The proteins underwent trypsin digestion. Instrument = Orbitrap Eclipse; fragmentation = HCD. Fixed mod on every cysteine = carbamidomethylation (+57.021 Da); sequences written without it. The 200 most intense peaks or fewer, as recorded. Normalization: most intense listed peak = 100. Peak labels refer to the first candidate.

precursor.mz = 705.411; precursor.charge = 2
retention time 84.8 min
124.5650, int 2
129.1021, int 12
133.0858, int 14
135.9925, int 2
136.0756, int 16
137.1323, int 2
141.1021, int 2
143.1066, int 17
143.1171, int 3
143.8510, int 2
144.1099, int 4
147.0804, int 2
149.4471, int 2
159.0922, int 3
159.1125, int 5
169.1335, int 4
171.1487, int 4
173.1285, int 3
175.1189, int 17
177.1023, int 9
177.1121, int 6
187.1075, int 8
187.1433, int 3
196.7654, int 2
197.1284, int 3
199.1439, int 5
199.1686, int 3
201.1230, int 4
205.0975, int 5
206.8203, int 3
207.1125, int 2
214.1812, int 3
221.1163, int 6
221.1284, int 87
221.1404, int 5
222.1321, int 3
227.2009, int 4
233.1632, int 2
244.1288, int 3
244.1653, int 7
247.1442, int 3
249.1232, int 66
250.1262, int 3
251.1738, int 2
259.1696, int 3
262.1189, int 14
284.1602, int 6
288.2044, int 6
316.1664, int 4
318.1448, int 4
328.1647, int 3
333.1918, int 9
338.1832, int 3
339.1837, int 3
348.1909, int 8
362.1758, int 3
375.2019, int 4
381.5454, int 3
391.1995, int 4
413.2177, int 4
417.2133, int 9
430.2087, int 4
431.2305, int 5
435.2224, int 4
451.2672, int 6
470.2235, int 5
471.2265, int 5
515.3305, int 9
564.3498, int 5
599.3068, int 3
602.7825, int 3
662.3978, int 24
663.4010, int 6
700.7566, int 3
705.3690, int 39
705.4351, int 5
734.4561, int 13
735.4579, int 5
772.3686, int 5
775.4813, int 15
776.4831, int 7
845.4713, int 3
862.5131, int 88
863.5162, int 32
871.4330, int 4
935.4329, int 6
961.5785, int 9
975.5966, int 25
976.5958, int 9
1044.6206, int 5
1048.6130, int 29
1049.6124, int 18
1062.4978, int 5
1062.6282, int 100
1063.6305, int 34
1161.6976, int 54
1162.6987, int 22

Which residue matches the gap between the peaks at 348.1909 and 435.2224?
A residue mass of 87.0320, that of serine (S), matches the observed gap of 87.0315.

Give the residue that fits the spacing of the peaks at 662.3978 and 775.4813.
The gap comes to 113.0835. The residue that fits is leucine or isoleucine (L/I), residue mass 113.0841.

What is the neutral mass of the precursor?
1408.807 Da, calculated as (m/z − 1.00728) × 2.

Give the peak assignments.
[(159.1125, "internal VS-CO"), (173.1285, "internal SL-CO"), (175.1189, "y1+"), (187.1075, "internal VS"), (201.1230, "internal SL"), (221.1284, "a2+"), (222.1321, "a2+ isotope"), (247.1442, "internal FV"), (249.1232, "b2+"), (250.1262, "b2+ isotope"), (288.2044, "y2+"), (348.1909, "b3+"), (375.2019, "internal LFN"), (417.2133, "b4-H2O+"), (435.2224, "b4+"), (515.3305, "y4+"), (662.3978, "y5+"), (663.4010, "y5+ isotope"), (775.4813, "y6+"), (776.4831, "y6+ isotope"), (862.5131, "y7+"), (863.5162, "y7+ isotope"), (975.5966, "y8+"), (976.5958, "y8+ isotope"), (1044.6206, "y9-H2O+"), (1062.6282, "y9+"), (1063.6305, "y9+ isotope"), (1161.6976, "y10+"), (1162.6987, "y10+ isotope")]

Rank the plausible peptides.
{"TFVSLSLFNILR": "very high, 99%"}
Further peaks fit a co-eluting peptide: GFGVSVQGIIIYR (2+, m/z 704.90): b2+ 205.0975, b3+ 262.1189, y2+ 338.1832, y3+ 451.2672, y4+ 564.3498, y6+ 734.4561, y8+ 961.5785, y9+ 1048.6130